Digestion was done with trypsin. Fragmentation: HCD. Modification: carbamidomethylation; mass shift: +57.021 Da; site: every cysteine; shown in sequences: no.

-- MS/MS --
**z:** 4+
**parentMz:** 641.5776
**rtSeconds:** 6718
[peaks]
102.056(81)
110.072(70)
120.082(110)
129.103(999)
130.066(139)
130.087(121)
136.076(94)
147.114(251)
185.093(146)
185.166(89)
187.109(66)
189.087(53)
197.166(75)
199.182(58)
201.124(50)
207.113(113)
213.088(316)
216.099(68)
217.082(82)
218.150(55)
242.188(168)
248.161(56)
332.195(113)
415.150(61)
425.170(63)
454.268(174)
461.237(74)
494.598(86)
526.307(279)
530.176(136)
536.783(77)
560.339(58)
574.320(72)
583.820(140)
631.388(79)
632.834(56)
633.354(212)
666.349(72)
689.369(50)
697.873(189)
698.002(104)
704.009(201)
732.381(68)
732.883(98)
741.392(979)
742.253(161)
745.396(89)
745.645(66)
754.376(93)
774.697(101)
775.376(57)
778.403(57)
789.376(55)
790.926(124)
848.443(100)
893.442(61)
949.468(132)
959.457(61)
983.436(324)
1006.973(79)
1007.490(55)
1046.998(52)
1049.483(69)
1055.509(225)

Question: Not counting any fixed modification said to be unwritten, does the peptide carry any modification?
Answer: Modifications to report: none.

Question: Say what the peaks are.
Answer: y1-H2O = 129.10, y13 2+ = 741.39, b9 = 983.44, int. PD = 213.09, y9 2+ = 526.31, y1 = 147.11, y19 2+ = 1055.51, y11 2+ = 633.35, y19 3+ = 704.01, y12 2+ = 697.87, b4 = 454.27, b2 = 242.19, int. PD-CO = 185.09, y10 2+ = 583.82, int. PDSDD = 530.18, y17 2+ = 949.47, y14 2+ = 790.93, y1-NH3 = 130.09, y3 = 332.20, y21 3+ = 774.70, y15 2+ = 848.44, y13-NH3 2+ = 732.88, y13 3+ = 494.60, int. SE = 217.08, imm E = 102.06, y4 = 461.24, y5 = 574.32, b6 = 666.35, imm H = 110.07, y13-H2O 2+ = 732.38, int. VS = 187.11, int. PDPD = 425.17, int. DPDS = 415.15, y2 = 218.15, int. SE-CO = 189.09, y19-NH3 2+ = 1047.00, y2-NH3 = 201.12, y12-NH3 2+ = 689.37

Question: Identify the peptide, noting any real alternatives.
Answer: KIPDPDSDDVSEVDARHIIENAK
Chance of being right: 0.99

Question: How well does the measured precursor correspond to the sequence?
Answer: The theoretical m/z is 641.5713, which gives an error of +9.8 ppm.

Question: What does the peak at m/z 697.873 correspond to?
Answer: Ion y12 2+ is the peak at m/z 697.873: the last 12 residues (EVDARHIIENAK), charge 2+.